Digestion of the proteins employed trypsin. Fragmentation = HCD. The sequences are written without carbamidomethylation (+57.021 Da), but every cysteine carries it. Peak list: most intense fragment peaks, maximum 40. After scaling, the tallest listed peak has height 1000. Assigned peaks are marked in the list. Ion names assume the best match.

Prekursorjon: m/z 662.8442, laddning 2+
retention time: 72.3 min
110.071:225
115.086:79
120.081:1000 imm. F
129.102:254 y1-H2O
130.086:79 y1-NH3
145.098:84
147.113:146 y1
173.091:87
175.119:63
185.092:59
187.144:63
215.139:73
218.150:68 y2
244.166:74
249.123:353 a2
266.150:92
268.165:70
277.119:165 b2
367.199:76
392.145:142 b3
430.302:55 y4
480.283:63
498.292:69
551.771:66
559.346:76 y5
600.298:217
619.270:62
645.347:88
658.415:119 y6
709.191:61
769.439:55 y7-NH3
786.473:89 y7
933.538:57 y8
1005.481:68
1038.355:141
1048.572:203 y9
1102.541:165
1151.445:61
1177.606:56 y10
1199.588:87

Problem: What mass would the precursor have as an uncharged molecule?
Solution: 1323.674 Da, found by subtracting 1.00728 from the m/z and multiplying the difference by 2.

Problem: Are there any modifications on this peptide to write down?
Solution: Nope.

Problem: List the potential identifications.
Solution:
- FEDFQVELVAK | 99%

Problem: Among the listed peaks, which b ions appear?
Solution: b2 and b3.

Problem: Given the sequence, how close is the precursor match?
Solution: Calc. m/z 662.8428, error +2.1 ppm.

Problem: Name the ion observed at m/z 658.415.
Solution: Ion y6 is the peak at m/z 658.415: the last 6 residues (VELVAK), charge 1+.